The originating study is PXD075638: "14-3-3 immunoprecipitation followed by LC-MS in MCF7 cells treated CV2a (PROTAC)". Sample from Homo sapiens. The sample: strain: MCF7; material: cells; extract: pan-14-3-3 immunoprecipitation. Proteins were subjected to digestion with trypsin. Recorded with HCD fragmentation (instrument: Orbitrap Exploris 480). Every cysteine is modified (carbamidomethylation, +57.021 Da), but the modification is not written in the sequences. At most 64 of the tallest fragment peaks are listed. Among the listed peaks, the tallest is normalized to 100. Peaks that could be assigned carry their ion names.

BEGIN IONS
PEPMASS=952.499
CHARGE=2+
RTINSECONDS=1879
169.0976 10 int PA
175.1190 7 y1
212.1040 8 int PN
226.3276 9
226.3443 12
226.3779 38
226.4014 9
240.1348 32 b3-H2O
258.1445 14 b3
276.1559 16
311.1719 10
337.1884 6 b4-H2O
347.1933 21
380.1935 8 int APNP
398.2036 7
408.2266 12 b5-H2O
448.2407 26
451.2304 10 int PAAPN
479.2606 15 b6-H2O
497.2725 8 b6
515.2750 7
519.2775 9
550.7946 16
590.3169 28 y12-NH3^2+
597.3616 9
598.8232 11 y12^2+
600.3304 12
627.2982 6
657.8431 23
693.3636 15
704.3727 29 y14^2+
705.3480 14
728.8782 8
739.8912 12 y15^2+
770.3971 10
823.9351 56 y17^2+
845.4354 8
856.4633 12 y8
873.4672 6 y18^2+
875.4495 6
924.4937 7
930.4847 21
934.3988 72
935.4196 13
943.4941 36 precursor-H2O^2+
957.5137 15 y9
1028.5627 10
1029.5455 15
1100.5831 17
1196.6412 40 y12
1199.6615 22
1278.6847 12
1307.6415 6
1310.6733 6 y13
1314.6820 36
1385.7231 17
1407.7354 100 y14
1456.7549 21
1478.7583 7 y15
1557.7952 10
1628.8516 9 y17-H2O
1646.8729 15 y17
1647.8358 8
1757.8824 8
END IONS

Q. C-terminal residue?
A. It is arginine (R).

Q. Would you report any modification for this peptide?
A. No modifications to list.

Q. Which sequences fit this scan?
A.
1) ASVPAAPNPAATSATSVHVR (0.99)

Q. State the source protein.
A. MICAL-like protein 2 (MICALL2, Q8IY33), residues 298 to 317.

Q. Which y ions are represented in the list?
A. y1, y8, y9, y12, y13, y14, y15, y17 and y18.